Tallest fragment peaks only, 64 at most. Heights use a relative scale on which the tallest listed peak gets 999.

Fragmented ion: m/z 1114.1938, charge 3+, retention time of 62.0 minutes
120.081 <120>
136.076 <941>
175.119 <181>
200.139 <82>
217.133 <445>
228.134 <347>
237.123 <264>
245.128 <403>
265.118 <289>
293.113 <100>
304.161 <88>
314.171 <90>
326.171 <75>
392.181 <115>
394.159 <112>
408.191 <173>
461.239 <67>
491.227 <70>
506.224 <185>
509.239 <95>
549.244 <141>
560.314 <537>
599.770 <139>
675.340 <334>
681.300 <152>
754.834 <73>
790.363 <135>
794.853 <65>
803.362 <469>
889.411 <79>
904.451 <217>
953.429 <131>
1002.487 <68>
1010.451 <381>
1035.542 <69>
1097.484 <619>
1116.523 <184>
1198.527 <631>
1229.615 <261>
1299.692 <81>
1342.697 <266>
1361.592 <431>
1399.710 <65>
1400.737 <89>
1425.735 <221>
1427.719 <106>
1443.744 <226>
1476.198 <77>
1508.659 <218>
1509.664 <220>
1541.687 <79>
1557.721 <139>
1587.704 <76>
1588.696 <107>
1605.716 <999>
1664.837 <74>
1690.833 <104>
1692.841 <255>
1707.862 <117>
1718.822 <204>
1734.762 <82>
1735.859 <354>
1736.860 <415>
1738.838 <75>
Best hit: [Carbamyl]-AIYDIERPDLITYEPFYTSGYDDKQER, confident, 99%
Calculated monoisotopic mass: 3339.5572 Da | Bonds covered: 20 of 26
Matched peaks:
120.081  F immonium
136.076  Y immonium
175.119  y1
200.139  a2
217.133  internal PF-28
228.134  b2
237.123  internal TY-28
245.128  internal PF
265.118  internal TY
293.113  internal YE
304.161  y2
326.171  internal PDL
392.181  internal IYD
394.159  internal TYE
408.191  internal PFY
506.224  b4
509.239  internal PFYT
549.244  y9^2+
560.314  y4
599.770  y10^2+
675.340  y5
681.300  y11^2+
754.834  y12^2+
790.363  y6
794.853  y13-17^2+
803.362  y13^2+
904.451  b7
953.429  y7
1010.451  y8
1097.484  y9
1116.523  b9
1198.527  y10
1229.615  b10
1342.697  b11
1361.592  y11
1425.735  b12-18
1443.744  b12
1508.659  y12
1509.664  y12 iso1
1587.704  y13-18
1588.696  y13-17
1605.716  y13
1707.862  a14
1718.822  b14-17
1734.762  y14
1735.859  b14
1736.860  b14 iso1

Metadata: The sample material stems from Homo sapiens. Conditions of this sample: clinical group: histologically normal; time: fetal; material: testis; extract: basic reversed-phase peptide fractionation; method: basic reversed-phase fractionation, LTQ Orbitrap Elite; fraction: 06. The proteins underwent trypsin digestion. Fragmentation technique: HCD.